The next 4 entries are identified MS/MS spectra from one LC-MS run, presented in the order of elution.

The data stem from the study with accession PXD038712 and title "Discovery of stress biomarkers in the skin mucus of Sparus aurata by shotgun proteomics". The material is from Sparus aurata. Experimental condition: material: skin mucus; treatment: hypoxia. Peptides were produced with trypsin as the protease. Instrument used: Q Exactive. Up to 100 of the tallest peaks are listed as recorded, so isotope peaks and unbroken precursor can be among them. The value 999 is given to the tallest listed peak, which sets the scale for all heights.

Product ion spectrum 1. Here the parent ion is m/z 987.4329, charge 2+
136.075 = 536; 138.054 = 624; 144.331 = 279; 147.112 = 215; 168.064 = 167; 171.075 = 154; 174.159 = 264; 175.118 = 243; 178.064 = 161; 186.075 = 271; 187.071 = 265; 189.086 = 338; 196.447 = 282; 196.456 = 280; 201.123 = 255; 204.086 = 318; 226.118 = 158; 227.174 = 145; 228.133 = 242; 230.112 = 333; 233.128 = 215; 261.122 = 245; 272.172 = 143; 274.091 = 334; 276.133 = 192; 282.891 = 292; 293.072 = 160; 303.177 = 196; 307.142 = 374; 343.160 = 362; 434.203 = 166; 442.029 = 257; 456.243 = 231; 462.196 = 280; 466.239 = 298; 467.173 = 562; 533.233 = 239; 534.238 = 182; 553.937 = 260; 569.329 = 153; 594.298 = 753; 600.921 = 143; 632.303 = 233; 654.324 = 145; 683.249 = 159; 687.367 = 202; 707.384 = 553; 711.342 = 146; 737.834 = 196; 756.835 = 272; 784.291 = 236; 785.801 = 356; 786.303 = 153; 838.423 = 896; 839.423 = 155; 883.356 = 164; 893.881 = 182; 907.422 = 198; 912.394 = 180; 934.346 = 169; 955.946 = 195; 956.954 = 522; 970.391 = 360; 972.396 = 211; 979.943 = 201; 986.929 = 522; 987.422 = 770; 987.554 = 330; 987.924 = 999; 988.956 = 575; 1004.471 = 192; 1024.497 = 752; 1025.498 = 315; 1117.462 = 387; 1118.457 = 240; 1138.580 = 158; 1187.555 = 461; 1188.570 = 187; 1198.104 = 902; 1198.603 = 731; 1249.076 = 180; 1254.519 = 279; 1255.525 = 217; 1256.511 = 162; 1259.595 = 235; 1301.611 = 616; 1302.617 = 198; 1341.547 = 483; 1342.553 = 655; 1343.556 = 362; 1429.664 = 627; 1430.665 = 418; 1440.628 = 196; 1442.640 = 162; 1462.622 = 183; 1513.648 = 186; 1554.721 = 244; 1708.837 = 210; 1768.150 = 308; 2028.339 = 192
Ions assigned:
y1 +K: 147.112
y2 +C[+57.0215]: 307.142
y3 +C[+57.0215]: 467.173
y5 +SE: 683.249
y6 +T: 784.291
y7 +V: 883.356
y8 +S: 970.391
y9 +F: 1117.462
y10 +H: 1254.519
y11 +S: 1341.547
y12 +V: 1440.628
b2 +DA: 187.071
b5 +FGA: 462.196
b6 +A: 533.233
b7 +V: 632.303
a5: 434.203
precursor 2+: 986.929
b6 iso1: 534.238
y9 iso1: 1118.457
y10 iso1: 1255.525
y11 iso1: 1342.553
y11 iso2: 1343.556
Rank 1: DAFGAAVSHFSVTSEC[+57.0215]C[+57.0215]K selected as M+1
Confidence: high, 99%

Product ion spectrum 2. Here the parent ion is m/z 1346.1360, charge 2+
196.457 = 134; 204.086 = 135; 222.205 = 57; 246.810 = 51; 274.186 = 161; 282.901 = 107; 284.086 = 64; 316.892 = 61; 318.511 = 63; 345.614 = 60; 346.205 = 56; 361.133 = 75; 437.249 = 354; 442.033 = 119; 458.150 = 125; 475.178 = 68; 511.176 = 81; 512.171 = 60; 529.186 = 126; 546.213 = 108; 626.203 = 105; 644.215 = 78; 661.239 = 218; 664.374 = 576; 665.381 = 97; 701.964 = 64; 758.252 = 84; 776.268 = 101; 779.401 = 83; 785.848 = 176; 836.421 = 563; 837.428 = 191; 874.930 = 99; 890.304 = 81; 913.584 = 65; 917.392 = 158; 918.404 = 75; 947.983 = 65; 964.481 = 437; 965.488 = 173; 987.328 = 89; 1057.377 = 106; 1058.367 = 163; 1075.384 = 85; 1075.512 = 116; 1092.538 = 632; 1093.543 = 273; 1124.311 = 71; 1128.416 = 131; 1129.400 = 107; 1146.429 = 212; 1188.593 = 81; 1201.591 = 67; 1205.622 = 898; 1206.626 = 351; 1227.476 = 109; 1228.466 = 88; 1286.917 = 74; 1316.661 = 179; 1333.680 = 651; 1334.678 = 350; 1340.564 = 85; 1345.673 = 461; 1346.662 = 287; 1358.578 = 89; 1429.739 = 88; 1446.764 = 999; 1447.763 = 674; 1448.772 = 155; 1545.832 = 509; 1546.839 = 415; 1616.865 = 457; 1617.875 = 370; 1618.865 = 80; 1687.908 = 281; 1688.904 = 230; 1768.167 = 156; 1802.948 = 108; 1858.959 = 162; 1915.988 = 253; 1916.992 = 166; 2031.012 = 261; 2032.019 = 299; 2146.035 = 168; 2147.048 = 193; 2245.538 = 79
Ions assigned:
y2 +VR: 274.186
y3 +Y: 437.249
y5 +QV: 664.374
y6 +D: 779.401
y7 +G: 836.421
y8 +Q: 964.481
y9 +Q: 1092.538
y10 +L: 1205.622
y11 +Q: 1333.680
y12 +L: 1446.764
y13 +V: 1545.832
y14 +A: 1616.865
y15 +A: 1687.908
y17 +GN: 1858.959
y18 +G: 1915.988
y19 +N[+0.9840]: 2031.012
y20 +D: 2146.035
b4: 361.133
b5 +N: 475.178
b6 +A: 546.213
b7 +D: 661.239
b8 +N[+0.9840]: 776.268
b10 +GG: 890.304
b12 +NA: 1075.384
b13 +A: 1146.429
b15 +VL: 1358.578
y9-NH3: 1075.512
y10-NH3: 1188.593
y11-NH3: 1316.661
y12-NH3: 1429.739
b5-NH3: 458.150
b6-NH3: 529.186
b7-NH3: 644.215
b8-H2O: 758.252
b11-NH3: 987.328
b12-H2O: 1057.377
b12-NH3: 1058.367
b13-H2O: 1128.416
b13-NH3: 1129.400
b14-H2O: 1227.476
b15-H2O: 1340.564
y5 iso1: 665.381
y7 iso1: 837.428
y8 iso1: 965.488
y9 iso1: 1093.543
y10 iso1: 1206.626
y11 iso1: 1334.678
y12 iso1: 1447.763
y12 iso2: 1448.772
y13 iso1: 1546.839
y14 iso1: 1617.875
y14 iso2: 1618.865
y15 iso1: 1688.904
y18 iso1: 1916.992
y19 iso1: 2032.019
y20 iso1: 2147.048
Rank 1: TGSDNADN[+0.9840]GGNAAVLQLQQGDQVYVR
Confidence: high, 99%

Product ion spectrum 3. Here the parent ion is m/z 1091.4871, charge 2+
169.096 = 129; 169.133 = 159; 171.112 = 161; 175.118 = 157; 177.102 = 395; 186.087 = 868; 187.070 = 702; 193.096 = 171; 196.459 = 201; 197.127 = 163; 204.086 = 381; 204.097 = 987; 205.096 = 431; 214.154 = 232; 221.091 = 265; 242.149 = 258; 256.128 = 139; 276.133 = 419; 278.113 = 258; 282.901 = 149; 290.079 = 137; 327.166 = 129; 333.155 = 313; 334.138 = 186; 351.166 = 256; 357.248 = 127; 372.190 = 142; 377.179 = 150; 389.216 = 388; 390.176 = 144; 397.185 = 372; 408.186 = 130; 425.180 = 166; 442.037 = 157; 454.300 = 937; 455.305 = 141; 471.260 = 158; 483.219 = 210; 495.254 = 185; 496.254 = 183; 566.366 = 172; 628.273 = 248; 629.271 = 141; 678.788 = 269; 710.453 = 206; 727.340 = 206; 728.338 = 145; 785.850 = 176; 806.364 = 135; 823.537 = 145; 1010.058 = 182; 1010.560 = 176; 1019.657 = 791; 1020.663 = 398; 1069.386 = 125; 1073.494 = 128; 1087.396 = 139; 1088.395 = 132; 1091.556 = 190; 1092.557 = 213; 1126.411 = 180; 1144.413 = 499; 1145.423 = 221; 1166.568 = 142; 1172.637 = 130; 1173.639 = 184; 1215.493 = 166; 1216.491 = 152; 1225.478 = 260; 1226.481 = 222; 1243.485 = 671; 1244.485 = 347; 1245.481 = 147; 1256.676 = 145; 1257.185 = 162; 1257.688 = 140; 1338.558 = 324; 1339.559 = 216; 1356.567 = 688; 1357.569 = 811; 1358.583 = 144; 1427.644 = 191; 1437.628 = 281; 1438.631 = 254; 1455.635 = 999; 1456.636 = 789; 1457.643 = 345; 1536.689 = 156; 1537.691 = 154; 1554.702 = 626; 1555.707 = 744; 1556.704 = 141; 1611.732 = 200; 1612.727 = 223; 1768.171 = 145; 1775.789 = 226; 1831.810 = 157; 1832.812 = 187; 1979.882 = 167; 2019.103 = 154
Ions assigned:
y2 +QG: 204.097
y3 +F: 351.166
y4 +G: 408.186
y6 +GY: 628.273
y7 +V: 727.340
b2 +EC[+57.0215]: 290.079
b9: 1087.396
b10 +G: 1144.413
b11 +V: 1243.485
b12 +L: 1356.567
b12 2+: 678.788
b13 +V: 1455.635
b14 +V: 1554.702
b15 +G: 1611.732
b15 2+: 806.364
b17 +YG: 1831.810
y2-H2O: 186.087
y2-NH3: 187.070
y3-H2O: 333.155
y3-NH3: 334.138
y4-H2O: 390.176
b9-H2O: 1069.386
b10-H2O: 1126.411
b11-H2O: 1225.478
b12-H2O: 1338.558
b13-H2O: 1437.628
b14-H2O: 1536.689
a11: 1215.493
a13: 1427.644
GYG internal: 278.113
VGYG internal: 377.179
GYGF internal: 425.180
y6 iso1: 629.271
y7 iso1: 728.338
b9 iso1: 1088.395
b10 iso1: 1145.423
a11 iso1: 1216.491
b11-H2O iso1: 1226.481
b11 iso1: 1244.485
b11 iso2: 1245.481
b12-H2O iso1: 1339.559
b12 iso1: 1357.569
b12 iso2: 1358.583
b13-H2O iso1: 1438.631
b13 iso1: 1456.636
b13 iso2: 1457.643
b14-H2O iso1: 1537.691
b14 iso1: 1555.707
b14 iso2: 1556.704
b15 iso1: 1612.727
b17 iso1: 1832.812
Rank 1: EC[+57.0215]SSEELDHGVLVVGYGFQG
Confidence: high, 99%

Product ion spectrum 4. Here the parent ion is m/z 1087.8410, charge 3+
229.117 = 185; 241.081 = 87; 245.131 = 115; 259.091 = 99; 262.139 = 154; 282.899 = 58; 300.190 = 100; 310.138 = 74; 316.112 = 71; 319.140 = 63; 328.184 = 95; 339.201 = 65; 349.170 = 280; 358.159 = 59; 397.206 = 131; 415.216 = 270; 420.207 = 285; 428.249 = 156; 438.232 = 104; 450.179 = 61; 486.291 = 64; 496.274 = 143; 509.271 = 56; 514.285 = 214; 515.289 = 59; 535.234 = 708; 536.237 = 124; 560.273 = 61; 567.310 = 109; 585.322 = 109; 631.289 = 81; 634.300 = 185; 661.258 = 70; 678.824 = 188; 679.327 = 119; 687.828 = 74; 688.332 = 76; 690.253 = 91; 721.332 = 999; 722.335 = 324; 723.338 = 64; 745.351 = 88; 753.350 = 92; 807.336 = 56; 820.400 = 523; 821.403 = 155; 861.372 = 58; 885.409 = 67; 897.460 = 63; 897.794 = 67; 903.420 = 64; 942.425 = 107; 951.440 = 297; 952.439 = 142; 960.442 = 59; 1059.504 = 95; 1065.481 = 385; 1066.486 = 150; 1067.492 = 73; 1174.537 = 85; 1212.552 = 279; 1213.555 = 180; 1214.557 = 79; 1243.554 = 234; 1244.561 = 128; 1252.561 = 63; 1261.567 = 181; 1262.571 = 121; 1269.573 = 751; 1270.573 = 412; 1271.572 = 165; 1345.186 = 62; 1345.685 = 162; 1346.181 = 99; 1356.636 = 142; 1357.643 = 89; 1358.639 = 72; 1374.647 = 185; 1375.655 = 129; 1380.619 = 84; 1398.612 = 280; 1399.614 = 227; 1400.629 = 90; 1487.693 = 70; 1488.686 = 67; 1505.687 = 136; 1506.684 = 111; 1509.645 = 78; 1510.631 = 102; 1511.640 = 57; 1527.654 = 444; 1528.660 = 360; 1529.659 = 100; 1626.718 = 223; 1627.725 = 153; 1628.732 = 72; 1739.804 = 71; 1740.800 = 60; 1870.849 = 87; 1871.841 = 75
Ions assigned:
y2 +DK: 262.139
y3 +S: 349.170
y4 +A: 420.207
y5 +D: 535.234
y6 +V: 634.300
y7 +S: 721.332
y8 +V: 820.400
y9 +M: 951.440
y10 +N: 1065.481
y11 +F: 1212.552
y12 +G: 1269.573
y13 +E: 1398.612
y14 +E: 1527.654
y15 +V: 1626.718
y16 +L: 1739.804
b3 +SVL: 300.190
b4 +D: 415.216
b5 +V: 514.285
b6 +A: 585.322
b7 +C[+57.0215]: 745.351
b9 +GT: 903.420
b10 +G: 960.442
b11 +V: 1059.504
b12 +D: 1174.537
b13 +S: 1261.567
b14 +I: 1374.647
y14-H2O: 1509.645
y14-NH3: 1510.631
b4-H2O: 397.206
b5-H2O: 496.274
b6-H2O: 567.310
b9-H2O: 885.409
b10-H2O: 942.425
b13-H2O: 1243.554
b14-H2O: 1356.636
a5: 486.291
LD internal: 229.117
EE-H2O internal: 241.081
EE internal: 259.091
EEG internal: 316.112
GFN internal: 319.140
VLD internal: 328.184
VEE internal: 358.159
GFNM internal: 450.179
b5 iso1: 515.289
y5 iso1: 536.237
y7 iso1: 722.335
y7 iso2: 723.338
y8 iso1: 821.403
y9 iso1: 952.439
y10 iso1: 1066.486
y10 iso2: 1067.492
y11 iso1: 1213.555
y11 iso2: 1214.557
b13-H2O iso1: 1244.561
b13 iso1: 1262.571
y12 iso1: 1270.573
y12 iso2: 1271.572
b14-H2O iso1: 1357.643
b14-H2O iso2: 1358.639
b14 iso1: 1375.655
y13 iso1: 1399.614
y13 iso2: 1400.629
y14-NH3 iso1: 1511.640
y14 iso1: 1528.660
y14 iso2: 1529.659
y15 iso1: 1627.725
y15 iso2: 1628.732
y16 iso1: 1740.800
Rank 1: SVLDVAC[+57.0215]GTGVDSIM[+15.9949]LVEEGFNMVSVDASDK selected as M+1
Confidence: high, 99%